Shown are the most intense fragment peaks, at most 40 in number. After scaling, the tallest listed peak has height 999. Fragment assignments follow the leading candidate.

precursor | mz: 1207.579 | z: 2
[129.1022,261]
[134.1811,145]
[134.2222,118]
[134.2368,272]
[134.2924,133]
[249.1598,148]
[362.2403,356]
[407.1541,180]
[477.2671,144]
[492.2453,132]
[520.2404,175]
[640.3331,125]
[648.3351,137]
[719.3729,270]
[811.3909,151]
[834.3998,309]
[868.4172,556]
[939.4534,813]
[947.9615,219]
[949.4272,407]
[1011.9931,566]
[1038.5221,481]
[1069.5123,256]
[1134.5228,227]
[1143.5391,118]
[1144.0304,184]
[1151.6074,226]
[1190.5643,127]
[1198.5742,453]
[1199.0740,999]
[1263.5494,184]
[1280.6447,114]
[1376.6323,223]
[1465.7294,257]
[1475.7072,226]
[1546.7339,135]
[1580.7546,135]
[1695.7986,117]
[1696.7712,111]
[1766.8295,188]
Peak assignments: p-NH3++ at 1199.0740, y(9) at 939.4534, y(20)++ at 1011.9931, y(8) at 868.4172, y(10) at 1038.5221, p-H2O++ at 1198.5742, b(9) at 949.4272, y(3) at 362.2403, b(8) at 834.3998, b(7) at 719.3729, y(1)-H2O at 129.1022, y(14) at 1465.7294, y(21)++ at 1069.5123, b(14) at 1475.7072, y(11) at 1151.6074, b(13) at 1376.6323, y(18)++ at 947.9615, y(17) at 1766.8295, b(12) at 1263.5494, b(5) at 520.2404, y(7) at 811.3909, a(2) at 249.1598, y(4) at 477.2671, b(6) at 648.3351, b(15) at 1546.7339, y(15) at 1580.7546, a(5) at 492.2453, y(5) at 640.3331, y(12) at 1280.6447
Sequence: YIDGAKADDNAEIVAGGNYDKSK
Estimated confidence: high
Modified residues: none
Elemental formula: C103H160N28O39
Monoisotopic mass: 2413.1397 Da
Share of listed intensity explained: 83%
Bond coverage: 16 of 22
Precursor neutral mass: 2413.143 Da

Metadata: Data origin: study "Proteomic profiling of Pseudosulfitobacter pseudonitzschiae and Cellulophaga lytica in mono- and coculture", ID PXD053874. Organisms in this study: Cellulophaga lytica and Pseudosulfitobacter pseudonitzschiae. Experimental condition: material: cells from agar colonies; medium: RMAR agar (1.2% agar). Digestion of the proteins employed trypsin. Data were collected with HCD fragmentation on Orbitrap Exploris 480.